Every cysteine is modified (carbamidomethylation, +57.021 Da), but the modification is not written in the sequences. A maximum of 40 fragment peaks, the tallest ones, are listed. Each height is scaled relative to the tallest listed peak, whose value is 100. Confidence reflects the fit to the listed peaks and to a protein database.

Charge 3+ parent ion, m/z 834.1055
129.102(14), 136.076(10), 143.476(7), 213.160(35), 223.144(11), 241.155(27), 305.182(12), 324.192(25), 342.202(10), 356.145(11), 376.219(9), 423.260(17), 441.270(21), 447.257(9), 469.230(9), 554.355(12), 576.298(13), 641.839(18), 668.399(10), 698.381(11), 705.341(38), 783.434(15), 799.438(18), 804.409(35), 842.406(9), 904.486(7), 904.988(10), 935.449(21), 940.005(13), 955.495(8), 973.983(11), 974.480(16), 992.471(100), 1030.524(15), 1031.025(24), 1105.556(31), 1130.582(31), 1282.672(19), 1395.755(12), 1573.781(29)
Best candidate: (+26)-ITTVLNMKPEEILGMVEEAAGTK
Confidence: 80%
Alternatives: none
Peak labels: y_1-H2O (129.102) | a_2 (213.160) | b_2-H2O (223.144) | b_2 (241.155) | y_3 (305.182) | b_3-H2O (324.192) | b_3 (342.202) | int PEE (356.145) | y_4 (376.219) | b_4-H2O (423.260) | b_4 (441.270) | y_5 (447.257) | int PEEI (469.230) | b_5 (554.355) | y_6 (576.298) | b_11 2+ (641.839) | b_6 (668.399) | b_12 2+ (698.381) | y_7 (705.341) | b_14 2+ (783.434) | b_7 (799.438) | y_8 (804.409) | y_9 (935.449) | y_18 2+ (973.983) | y_18 2+ 13C (974.480) | y_10 (992.471) | y_19 2+ (1030.524) | y_19 2+ 13C (1031.025) | y_11 (1105.556) | y_21 2+ (1130.582) | b_11 (1282.672) | b_12 (1395.755) | y_15 (1573.781)

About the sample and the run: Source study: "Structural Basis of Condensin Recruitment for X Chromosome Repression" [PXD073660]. This sample is of Caenorhabditis elegans origin. Sample conditions: treatment: BS3 cross-linking; dose: 0.5 mM BS3; extract: in-gel trypsin digest of cross-linked bands. The peptides result from digestion with trypsin. MS used: Orbitrap Ascend.